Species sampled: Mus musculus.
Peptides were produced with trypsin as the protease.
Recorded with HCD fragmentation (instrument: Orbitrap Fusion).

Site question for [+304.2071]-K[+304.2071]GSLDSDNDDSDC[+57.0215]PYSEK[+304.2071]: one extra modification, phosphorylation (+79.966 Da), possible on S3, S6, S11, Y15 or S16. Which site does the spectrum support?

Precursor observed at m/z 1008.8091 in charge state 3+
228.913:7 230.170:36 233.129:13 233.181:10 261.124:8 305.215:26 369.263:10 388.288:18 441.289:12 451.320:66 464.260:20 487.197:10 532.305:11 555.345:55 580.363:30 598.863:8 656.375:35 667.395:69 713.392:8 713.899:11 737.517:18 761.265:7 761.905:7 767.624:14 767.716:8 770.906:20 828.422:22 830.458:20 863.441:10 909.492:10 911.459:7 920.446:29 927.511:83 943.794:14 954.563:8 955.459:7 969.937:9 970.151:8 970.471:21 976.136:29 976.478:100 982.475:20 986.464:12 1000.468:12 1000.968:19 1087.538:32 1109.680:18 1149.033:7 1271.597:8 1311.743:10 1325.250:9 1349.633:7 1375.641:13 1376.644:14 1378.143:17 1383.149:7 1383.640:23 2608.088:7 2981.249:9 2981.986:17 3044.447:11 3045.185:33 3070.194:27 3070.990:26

site: S11 | peptide: [+304.2071]-K[+304.2071]GSLDSDNDDS[+79.9663]DC[+57.0215]PYSEK[+304.2071]. S11, not Y15, is consistent with y4 at 830.458, y5 at 927.511 and y6 at 1087.538. The evidence from b7++ at 656.375, b9++ at 770.906 and b10++ at 828.422 fits S11 and not S6. ion(s): y3 at 667.395, y5 at 927.511 and y6 at 1087.538 | fits: S11 | does not fit: S16.

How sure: confident, 99%
Peak identities: 233.129: int(PY-CO), 261.124: int(PY), 305.215: cleaved tag, 369.263: b1++, 441.289: b3++, 451.320: y1, 464.260: y5++, 555.345: b5++, 580.363: y2, 598.863: b6++, 656.375: b7++, 667.395: y3, 713.392: b8++, 713.899: b8++ isotope, 737.517: b1, 761.905: b9-H2O++, 770.906: b9++, 828.422: b10++, 830.458: y4, 920.446: b12-H3PO4++, 927.511: y5, 976.136: p-H3PO4+++, 1000.468: b13-H3PO4++, 1000.968: b13-H3PO4++ isotope, 1087.538: y6, 1109.680: b5, 1271.597: y8-H3PO4, 1311.743: b7